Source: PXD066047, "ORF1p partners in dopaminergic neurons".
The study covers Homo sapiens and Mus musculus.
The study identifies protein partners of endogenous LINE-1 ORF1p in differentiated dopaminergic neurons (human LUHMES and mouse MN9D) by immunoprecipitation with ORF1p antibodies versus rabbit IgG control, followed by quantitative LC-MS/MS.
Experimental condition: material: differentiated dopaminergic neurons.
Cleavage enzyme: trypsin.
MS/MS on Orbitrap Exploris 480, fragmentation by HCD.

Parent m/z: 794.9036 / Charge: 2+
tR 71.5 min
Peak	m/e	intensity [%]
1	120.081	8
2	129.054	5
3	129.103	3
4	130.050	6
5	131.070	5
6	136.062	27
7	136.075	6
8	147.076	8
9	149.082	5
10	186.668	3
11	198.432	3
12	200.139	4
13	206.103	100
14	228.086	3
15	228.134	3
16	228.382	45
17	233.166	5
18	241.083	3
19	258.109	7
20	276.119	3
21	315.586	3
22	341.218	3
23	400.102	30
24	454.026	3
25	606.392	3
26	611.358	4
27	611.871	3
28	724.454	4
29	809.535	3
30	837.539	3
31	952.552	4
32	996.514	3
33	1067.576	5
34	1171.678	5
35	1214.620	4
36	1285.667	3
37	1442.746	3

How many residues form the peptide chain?
Length: 13 residues.

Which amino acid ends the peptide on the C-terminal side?
Glutamine (Q)

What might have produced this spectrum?
NLLNRIIDDM(+15.99)VEQ (0.99)

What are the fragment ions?
130.050 y1-NH3; 147.076 y1; 200.139 a2; 228.134 b2; 258.109 y2-H2O; 276.119 y2; 341.218 b3; 611.358 b5; 724.454 b6; 809.535 a7; 837.539 b7; 952.552 b8; 1067.576 b9; 1214.620 b10; 1442.746 b12

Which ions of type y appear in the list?
y1 and y2.